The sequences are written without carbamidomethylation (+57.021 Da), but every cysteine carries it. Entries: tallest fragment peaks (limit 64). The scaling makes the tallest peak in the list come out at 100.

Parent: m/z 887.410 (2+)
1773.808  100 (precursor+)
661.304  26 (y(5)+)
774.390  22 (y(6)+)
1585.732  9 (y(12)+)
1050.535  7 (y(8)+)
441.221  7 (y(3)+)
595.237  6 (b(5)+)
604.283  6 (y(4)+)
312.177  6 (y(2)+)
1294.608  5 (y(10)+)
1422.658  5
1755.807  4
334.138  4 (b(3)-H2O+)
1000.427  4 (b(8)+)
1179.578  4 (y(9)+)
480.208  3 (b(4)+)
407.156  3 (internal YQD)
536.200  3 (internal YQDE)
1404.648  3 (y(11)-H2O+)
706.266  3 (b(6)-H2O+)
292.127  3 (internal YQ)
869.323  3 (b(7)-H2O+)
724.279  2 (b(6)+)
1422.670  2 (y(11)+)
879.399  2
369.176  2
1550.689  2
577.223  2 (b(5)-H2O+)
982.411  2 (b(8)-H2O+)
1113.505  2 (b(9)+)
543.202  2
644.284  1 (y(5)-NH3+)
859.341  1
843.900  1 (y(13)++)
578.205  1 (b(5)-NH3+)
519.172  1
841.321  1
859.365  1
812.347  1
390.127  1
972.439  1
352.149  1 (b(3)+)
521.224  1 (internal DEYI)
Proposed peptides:
1. STYQDEYILGYEHR (0.99)
Mods: none | Molecular formula: C79H112N20O27 | Theoretical neutral mass: 1772.8006 Da | Cleavages seen: 11 of 13 | From protein: OAR protein (CCNA_00974, A0A0H3C6X0) | Location: 713-726 | Species: Caulobacter vibrioides

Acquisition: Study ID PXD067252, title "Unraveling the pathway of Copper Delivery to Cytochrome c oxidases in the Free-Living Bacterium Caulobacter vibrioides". The sample material stems from Caulobacter vibrioides NA1000. The sample: strain: NA1000; material: whole cells. Proteins were proteolysed with trypsin. For these measurements the instrument was timsTOF Pro.